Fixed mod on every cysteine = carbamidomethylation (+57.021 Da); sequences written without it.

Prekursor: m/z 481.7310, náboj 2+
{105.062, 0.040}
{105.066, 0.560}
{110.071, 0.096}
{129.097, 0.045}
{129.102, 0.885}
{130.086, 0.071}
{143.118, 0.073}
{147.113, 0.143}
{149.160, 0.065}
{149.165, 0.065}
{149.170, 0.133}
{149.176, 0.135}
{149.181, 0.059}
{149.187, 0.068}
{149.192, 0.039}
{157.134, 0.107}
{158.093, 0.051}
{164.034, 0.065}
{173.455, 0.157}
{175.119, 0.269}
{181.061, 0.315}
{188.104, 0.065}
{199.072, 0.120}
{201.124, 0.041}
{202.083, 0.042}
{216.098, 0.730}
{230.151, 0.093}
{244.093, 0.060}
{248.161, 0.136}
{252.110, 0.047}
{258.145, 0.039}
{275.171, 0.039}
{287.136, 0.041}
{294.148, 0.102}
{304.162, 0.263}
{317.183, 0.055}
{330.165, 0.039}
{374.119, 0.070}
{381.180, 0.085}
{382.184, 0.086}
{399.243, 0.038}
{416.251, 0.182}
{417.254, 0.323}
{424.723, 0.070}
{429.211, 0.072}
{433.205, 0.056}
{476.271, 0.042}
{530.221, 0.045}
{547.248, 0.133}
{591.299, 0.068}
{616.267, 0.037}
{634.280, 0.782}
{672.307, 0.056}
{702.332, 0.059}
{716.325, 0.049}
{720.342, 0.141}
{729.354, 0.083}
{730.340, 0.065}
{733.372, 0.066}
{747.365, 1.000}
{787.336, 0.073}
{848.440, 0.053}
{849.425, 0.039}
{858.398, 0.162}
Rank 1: SQLSNEER 0.99
Chemical formula: C37H63N13O17
Theoretical neutral mass: 961.4465 Da
Precursor error: +1.0 ppm
Explained intensity: 44%
Cleavages seen: 6 of 7
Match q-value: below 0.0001
From protein: Dephospho-CoA kinase (coaE, Q8RHR7)
Position in protein: 158-165
Protein's organism: Fusobacterium nucleatum
Order not fixed by the main ion series: S1-Q2
Peak identities: y1 = 175.119, y2 = 304.162, y3 = 433.205, y4 = 547.248, y5 = 634.280, y6 = 747.365, b2 = 216.098, y1-17 = 158.093, y2-17 = 287.136, y4-17 = 530.221, y5-18 = 616.267, y6-18 = 729.354, y6-17 = 730.340, y7-17 = 858.398, y7-18^2 = 429.211, b2-17 = 199.072, a2 = 188.104, internal LS = 201.124, internal SN = 202.083, internal NE = 244.093

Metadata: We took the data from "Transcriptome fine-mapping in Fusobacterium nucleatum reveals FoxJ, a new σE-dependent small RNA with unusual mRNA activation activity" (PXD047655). Taxon: Fusobacterium nucleatum subsp. nucleatum ATCC 23726. Sample details: strain: ATCC 23726; material: cells; genome: NZ_CP028109.1. The enzyme used for digestion was trypsin. Which instrument and fragmentation? Orbitrap Fusion and HCD.